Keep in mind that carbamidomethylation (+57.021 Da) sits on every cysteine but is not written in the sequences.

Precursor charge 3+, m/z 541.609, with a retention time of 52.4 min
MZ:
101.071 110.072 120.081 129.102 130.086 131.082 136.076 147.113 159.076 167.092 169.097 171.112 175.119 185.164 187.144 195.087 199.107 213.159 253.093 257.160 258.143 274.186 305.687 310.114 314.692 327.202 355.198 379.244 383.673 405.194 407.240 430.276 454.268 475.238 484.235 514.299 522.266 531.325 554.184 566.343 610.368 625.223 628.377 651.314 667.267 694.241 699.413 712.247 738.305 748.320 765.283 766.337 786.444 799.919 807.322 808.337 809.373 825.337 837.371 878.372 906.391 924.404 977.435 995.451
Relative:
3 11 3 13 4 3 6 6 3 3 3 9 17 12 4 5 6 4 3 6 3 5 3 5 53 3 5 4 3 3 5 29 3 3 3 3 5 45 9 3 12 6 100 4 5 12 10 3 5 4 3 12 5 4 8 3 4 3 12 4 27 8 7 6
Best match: VIGHDEDASAPTGVVR
Chance of being right: 0.99
Modified residues: none
Elemental formula: C68H111N21O25
Theoretical neutral mass: 1621.8060 Da
Bonds covered: 12 of 15
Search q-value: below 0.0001
Residues the ladder does not order: V1-I2, G3-H4, G13-V14
Fragment annotation: [(175.119, "y1 +R"), (274.186, "y2 +V"), (430.276, "y4 +GV"), (531.325, "y5 +T"), (628.377, "y6 +P"), (314.692, "y6++"), (699.413, "y7 +A"), (786.444, "y8 +S"), (213.159, "b2 +VI"), (407.240, "b4 +GH"), (522.266, "b5 +D"), (651.314, "b6 +E"), (766.337, "b7 +D"), (383.673, "b7++"), (837.371, "b8 +A"), (924.404, "b9 +S"), (995.451, "b10 +A"), (257.160, "y2-NH3"), (514.299, "y5-NH3"), (610.368, "y6-H2O"), (305.687, "y6-H2O++"), (748.320, "b7-H2O"), (906.391, "b9-H2O"), (977.435, "b10-H2O"), (185.164, "a2"), (379.244, "a4"), (809.373, "a8"), (131.082, "int AS-CO"), (159.076, "int AS"), (167.092, "int GH-CO"), (169.097, "int AP"), (171.112, "int IG"), (195.087, "int GH"), (199.107, "int PT"), (253.093, "int HD"), (258.143, "int TGV"), (310.114, "int GHD"), (355.198, "int PTGV"), (454.268, "int PTGVV"), (110.072, "imm(H)")]

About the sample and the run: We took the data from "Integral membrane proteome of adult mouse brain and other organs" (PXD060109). The sample derives from Mus musculus. Experimental condition: genotype: wild type; material: spleen; extract: integral membrane fraction (carbonate-extracted); time: adult. Proteins were subjected to digestion with trypsin.